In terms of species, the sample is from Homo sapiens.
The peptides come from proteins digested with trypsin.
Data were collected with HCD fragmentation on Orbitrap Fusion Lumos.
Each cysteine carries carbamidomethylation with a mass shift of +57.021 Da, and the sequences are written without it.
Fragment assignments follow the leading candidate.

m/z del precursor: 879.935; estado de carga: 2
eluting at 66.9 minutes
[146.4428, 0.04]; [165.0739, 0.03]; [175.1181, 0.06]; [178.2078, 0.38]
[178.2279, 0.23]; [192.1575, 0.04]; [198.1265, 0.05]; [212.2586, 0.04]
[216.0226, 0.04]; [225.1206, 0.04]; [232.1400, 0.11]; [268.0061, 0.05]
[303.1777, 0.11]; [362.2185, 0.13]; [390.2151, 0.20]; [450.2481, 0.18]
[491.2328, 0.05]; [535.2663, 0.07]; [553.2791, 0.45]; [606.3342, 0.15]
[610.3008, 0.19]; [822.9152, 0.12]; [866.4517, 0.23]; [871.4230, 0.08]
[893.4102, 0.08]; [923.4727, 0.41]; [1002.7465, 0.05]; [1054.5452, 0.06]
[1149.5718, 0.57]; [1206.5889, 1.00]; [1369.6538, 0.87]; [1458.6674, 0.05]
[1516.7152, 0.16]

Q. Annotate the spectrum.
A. {"1206.5889": "y12", "1369.6538": "y13", "1149.5718": "y11", "553.2791": "b3", "923.4727": "y9", "866.4517": "y8", "390.2151": "b2", "610.3008": "b4", "450.2481": "y4", "1516.7152": "y14", "606.3342": "y6", "362.2185": "a2", "303.1777": "y3", "232.1400": "y2", "871.4230": "precursor-NH3++", "893.4102": "b7", "535.2663": "b3-H2O", "175.1181": "y1"}

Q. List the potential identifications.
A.
* K[GG]FYGPEGPYGVFAGR: high